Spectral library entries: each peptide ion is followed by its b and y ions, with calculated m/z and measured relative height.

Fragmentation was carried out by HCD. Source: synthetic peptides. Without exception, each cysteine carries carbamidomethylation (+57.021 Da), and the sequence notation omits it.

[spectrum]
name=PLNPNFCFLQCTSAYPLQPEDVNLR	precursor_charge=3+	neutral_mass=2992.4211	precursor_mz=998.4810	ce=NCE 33
175.1190, 6 (y(1))
211.1441, 15 (b(2))
288.2030, 3 (y(2))
325.1870, 18 (b(3))
402.2459, 5 (y(3))
421.7220, 3 (y(7)++)
485.7513, 1 (y(8)++)
501.3144, 19 (y(4))
536.2827, 4 (b(5))
590.8196, 4 (y(10)++)
616.3413, 9 (y(5))
672.3513, 2 (y(11)++)
683.3511, 11 (b(6))
745.3839, 3 (y(6))
842.4366, 78 (y(7))
970.4952, 10 (y(8))
990.4502, 14 (b(8))
1083.5793, 9 (y(9))
1103.5343, 10 (b(9))
1180.6321, 100 (y(10))
1231.5929, 10 (b(10))
1343.6954, 16 (y(11))
1391.6235, 1 (b(11))
1414.7325, 6 (y(12))
1492.6711, 1 (b(12))
1501.7645, 5 (y(13))
1602.8123, 2 (y(14))
1650.7404, 1 (b(14))
1762.8429, 1 (y(15))

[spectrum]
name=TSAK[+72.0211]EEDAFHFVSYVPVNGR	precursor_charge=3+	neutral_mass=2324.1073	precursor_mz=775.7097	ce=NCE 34
175.1190, 18 (y(1))
189.0870, 19 (b(2))
232.1404, 4 (y(2))
260.1241, 3 (b(3))
271.6559, 6 (y(5)++)
346.1833, 6 (y(3))
445.2518, 5 (y(4))
460.2402, 5 (b(4))
542.3045, 100 (y(5))
589.2828, 1 (b(5))
594.7620, 3 (b(10)++)
637.8356, 13 (y(11)++)
641.3729, 19 (y(6))
711.3699, 2 (y(12)++)
718.3254, 1 (b(6))
746.8884, 3 (y(13)++)
804.4363, 19 (y(7))
868.9232, 4 (y(15)++)
891.4683, 76 (y(8))
933.4445, 17 (y(16)++)
990.5367, 59 (y(9))
1033.5026, 10 (y(17)++)
1069.0211, 6 (y(18)++)
1137.6051, 58 (y(10))
1188.5167, 2 (b(10))
1274.6641, 22 (y(11))
1421.7324, 6 (y(12))
1492.7695, 3 (y(13))
1607.7965, 1 (y(14))
1736.8391, 2 (y(15))

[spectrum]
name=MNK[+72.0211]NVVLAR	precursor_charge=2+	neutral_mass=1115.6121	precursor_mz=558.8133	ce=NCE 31
175.1190, 100 (y(1))
246.0907, 11 (b(2))
246.1561, 23 (y(2))
359.2401, 24 (y(3))
436.2716, 10 (y(7)++)
446.2068, 21 (b(3))
458.3085, 26 (y(4))
493.2931, 5 (y(8)++)
557.3770, 24 (y(5))
560.2497, 5 (b(4))
671.4199, 58 (y(6))
758.3865, 11 (b(6))
871.4706, 1 (b(7))
871.5359, 33 (y(7))
985.5789, 14 (y(8))

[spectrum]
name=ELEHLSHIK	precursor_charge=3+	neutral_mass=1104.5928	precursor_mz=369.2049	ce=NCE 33
147.1128, 100 (y(1))
199.1315, 14 (y(3)++)
242.6475, 10 (y(4)++)
243.1339, 3 (b(2))
260.1969, 52 (y(2))
299.1896, 5 (y(5)++)
367.7190, 53 (y(6)++)
397.2558, 26 (y(3))
432.2403, 8 (y(7)++)
484.2878, 78 (y(4))
488.7823, 4 (y(8)++)
597.3719, 57 (y(5))
734.4308, 10 (y(6))

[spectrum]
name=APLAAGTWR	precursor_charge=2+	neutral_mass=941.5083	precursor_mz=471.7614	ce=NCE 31
169.0972, 59 (b(2))
175.1190, 41 (y(1))
282.1812, 34 (b(3))
353.2183, 19 (b(4))
361.1983, 2 (y(2))
387.7165, 3 (y(7)++)
424.2554, 1 (b(5))
436.2429, 50 (y(8)++)
462.2459, 5 (y(3))
481.2769, 6 (b(6))
519.2674, 26 (y(4))
582.3246, 1 (b(7))
590.3045, 66 (y(5))
661.3416, 100 (y(6))
768.4039, 1 (b(8))
774.4257, 57 (y(7))
871.4785, 4 (y(8))